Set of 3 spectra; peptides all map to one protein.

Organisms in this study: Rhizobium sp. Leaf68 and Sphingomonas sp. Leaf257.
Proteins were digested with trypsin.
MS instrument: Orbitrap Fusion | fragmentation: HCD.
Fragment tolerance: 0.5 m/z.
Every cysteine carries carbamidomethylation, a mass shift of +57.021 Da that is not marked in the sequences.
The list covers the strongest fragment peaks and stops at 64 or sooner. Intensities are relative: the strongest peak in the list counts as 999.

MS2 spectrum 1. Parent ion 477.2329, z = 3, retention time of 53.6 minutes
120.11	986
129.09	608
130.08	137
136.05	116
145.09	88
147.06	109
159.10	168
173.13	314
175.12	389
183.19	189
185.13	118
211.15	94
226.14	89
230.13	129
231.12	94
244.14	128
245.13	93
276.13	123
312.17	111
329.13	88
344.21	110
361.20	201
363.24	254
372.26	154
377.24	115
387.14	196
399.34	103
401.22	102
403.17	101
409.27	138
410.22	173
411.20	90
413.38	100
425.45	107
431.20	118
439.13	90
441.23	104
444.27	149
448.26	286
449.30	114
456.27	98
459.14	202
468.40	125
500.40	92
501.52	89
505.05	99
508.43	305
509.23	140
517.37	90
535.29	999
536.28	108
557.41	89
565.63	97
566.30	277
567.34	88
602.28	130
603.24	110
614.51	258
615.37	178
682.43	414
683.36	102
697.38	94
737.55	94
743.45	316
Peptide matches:
#1 TKFQNEFSSWR - 99%
Peak annotations: {"imm(F)": 120.11, "imm(W)": 159.10, "y1": 175.12, "b2": 230.13, "y2-NH3": 344.21, "y2": 361.20, "b3": 377.24, "y3-NH3": 431.20, "y3": 448.26, "y3 isotope": 449.30, "y4": 535.29, "y4 isotope": 536.28, "y5": 682.43, "y5 isotope": 683.36}

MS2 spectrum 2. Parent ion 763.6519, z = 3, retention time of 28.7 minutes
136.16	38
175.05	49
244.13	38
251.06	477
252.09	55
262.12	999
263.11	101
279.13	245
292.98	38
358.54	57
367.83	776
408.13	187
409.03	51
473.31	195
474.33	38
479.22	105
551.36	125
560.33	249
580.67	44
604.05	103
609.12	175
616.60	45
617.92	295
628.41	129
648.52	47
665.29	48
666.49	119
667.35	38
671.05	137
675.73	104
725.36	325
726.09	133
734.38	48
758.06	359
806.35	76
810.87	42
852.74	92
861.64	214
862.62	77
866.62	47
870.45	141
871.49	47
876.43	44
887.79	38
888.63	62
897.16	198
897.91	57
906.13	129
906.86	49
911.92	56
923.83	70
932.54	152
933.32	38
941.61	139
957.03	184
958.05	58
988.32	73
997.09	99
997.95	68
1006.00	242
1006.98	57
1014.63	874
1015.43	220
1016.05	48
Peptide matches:
#1 DYEAAGAFDDDRNDSRNDSR - 99%
Peak annotations: {"imm(Y)": 136.16, "y1": 175.05, "y2-H2O": 244.13, "a2": 251.06, "y2": 262.12, "b2": 279.13, "y6++": 367.83, "b3": 408.13, "b3 isotope": 409.03, "b4": 479.22, "y9++": 560.33, "y10++": 617.92, "y11-H2O++": 666.49, "y11++": 675.73, "y19+++": 725.36, "y6": 734.38, "p-H2O+++": 758.06, "y13++": 806.35, "y15++": 870.45, "y16++": 906.13, "y17-H2O++": 932.54, "y17++": 941.61, "b17++": 957.03, "y18-H2O++": 997.09, "b18++": 1014.63}

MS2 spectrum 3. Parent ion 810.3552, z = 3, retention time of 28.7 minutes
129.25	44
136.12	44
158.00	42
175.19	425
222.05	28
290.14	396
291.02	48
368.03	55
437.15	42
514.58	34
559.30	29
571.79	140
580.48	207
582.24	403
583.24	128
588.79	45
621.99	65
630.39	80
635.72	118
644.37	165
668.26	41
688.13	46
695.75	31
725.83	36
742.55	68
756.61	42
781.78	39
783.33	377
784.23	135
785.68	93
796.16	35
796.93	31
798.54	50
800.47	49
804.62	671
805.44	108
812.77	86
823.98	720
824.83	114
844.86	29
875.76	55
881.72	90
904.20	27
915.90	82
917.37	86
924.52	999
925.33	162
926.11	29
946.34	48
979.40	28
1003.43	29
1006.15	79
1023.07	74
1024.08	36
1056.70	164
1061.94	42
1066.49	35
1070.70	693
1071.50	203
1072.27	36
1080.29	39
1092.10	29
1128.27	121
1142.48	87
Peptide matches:
#1 (pyro)-QQQSGRDYGRQPQGYDYEDR - 99%
Peak annotations: {"imm(Y)": 136.12, "y1": 175.19, "b2-H2O": 222.05, "y2": 290.14, "b3": 368.03, "b4-H2O": 437.15, "b10++": 580.48, "y4": 582.24, "y4 isotope": 583.24, "y10++": 635.72, "b11++": 644.37, "b6": 668.26, "y12++": 742.55, "b7": 783.33, "b7 isotope": 784.23, "b14++": 785.68, "p-H2O+++": 804.62, "y13++": 823.98, "y14++": 881.72, "y7": 917.37, "b16++": 924.52, "b8": 946.34, "b9": 1003.43, "b17++": 1006.15, "b18++": 1070.70, "b19++": 1128.27, "y9": 1142.48}

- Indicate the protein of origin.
  DUF2171 domain-containing protein (N4G62_07690, A0ABU5LPN5, Sphingomonas sanguinis).

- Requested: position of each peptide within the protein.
  DYEAAGAFDDDRNDSRNDSR (36-55), QQQSGRDYGRQPQGYDYEDR (174-193), TKFQNEFSSWR (258-268).

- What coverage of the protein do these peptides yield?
  Of 433 residues, they cover 51 (12%).